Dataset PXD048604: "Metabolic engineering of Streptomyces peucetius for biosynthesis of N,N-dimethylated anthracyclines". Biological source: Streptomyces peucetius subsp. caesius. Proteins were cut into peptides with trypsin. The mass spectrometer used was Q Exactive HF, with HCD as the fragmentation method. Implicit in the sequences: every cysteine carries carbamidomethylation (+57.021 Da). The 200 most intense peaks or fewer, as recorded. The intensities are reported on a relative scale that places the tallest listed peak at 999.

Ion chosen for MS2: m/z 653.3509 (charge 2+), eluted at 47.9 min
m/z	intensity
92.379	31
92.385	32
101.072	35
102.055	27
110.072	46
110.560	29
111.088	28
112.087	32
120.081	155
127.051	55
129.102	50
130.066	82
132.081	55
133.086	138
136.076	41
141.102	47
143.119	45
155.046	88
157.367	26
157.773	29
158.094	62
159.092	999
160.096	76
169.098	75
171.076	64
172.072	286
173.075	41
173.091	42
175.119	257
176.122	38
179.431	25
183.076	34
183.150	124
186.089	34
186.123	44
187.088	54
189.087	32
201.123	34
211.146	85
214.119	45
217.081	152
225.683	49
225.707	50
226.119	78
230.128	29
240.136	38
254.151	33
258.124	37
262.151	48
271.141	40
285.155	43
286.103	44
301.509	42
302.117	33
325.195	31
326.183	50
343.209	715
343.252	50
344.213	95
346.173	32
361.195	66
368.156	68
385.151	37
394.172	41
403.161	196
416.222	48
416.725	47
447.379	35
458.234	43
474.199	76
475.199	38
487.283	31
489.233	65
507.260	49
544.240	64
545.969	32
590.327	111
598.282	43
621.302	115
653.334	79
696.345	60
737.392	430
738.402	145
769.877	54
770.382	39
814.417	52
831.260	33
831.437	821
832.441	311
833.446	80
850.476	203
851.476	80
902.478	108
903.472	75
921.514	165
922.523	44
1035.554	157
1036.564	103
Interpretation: GNVNAIFTNLSR
Confidence: very high
Not ruled out: n/a
Elemental formula: C56H92N18O18
Intensity explained: 27%
Bond coverage: 8 of 11
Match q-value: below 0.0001
Observed mass: 1304.687 Da
Order taken from the database: G1-N2, T8-L10
Assignments: 112.087 imm. R-NH3, 120.081 imm. F, 155.046 b2-NH3, 158.094 y1-NH3, 172.072 b2, 173.075 b2 isotope, 175.119 y1, 176.122 y1 isotope, 262.151 y2, 271.141 b3, 285.155 internal VNA, 368.156 b4-NH3, 590.327 y5, 737.392 y6, 738.402 y6 isotope, 850.476 y7, 851.476 y7 isotope, 921.514 y8, 922.523 y8 isotope, 1035.554 y9, 1036.564 y9 isotope
Probable co-eluting peptide: TDWAPLYDPAR (2+, m/z 652.82): 217.081 b2, 343.209 y3, 403.161 b3, 458.234 y4, 474.199 b4, 621.302 y5, 831.437 y7, 902.478 y8